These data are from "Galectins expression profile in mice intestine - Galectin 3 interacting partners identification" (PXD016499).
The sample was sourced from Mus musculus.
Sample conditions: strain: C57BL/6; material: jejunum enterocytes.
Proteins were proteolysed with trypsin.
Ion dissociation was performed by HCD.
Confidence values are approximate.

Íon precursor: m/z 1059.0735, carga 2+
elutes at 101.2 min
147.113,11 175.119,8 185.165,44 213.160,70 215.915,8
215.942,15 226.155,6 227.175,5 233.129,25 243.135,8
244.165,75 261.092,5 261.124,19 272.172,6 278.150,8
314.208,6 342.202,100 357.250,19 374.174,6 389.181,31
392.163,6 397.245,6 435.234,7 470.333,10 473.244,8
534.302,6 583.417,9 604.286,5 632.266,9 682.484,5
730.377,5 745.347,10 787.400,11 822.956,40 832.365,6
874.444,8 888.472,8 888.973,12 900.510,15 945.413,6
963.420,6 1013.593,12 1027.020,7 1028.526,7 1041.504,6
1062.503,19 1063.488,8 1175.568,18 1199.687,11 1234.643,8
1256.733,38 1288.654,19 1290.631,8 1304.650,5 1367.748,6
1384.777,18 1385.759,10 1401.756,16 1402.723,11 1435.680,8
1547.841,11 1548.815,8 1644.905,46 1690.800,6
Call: VLEMPYQGGELSMVILLPK (0.99)
Mods: none
Precursor mass error: +0.6 ppm
Explained intensity: 67%
Source protein: Leukocyte elastase inhibitor A (Serpinb1a, Q9D154)
Stretches of unproven order: V1-L2, G8-M13
Peaks accounted for: 342.202 [b3], 244.165 [y2], 213.160 [b2], 1644.905 [y15], 185.165 [a2], 822.956 [y15++], 1256.733 [y12], 389.181 [internal PYQ], 233.129 [internal PY-CO], 261.124 [internal PY], 357.250 [y3], 1384.777 [y13], 888.973 [y16++ iso1], 1547.841 [y14], 147.113 [y1], 470.333 [y4], 583.417 [y5], 632.266 [internal PYQGGE], 888.472 [y16++], 243.135 [internal LE], 473.244 [b4], 392.163 [internal MPY], 226.155 [y2-H2O], 374.174 [internal LEM], 314.208 [a3], 1367.748 [y13-NH3], 261.092 [internal EM], 682.484 [y6], 227.175 [internal IL]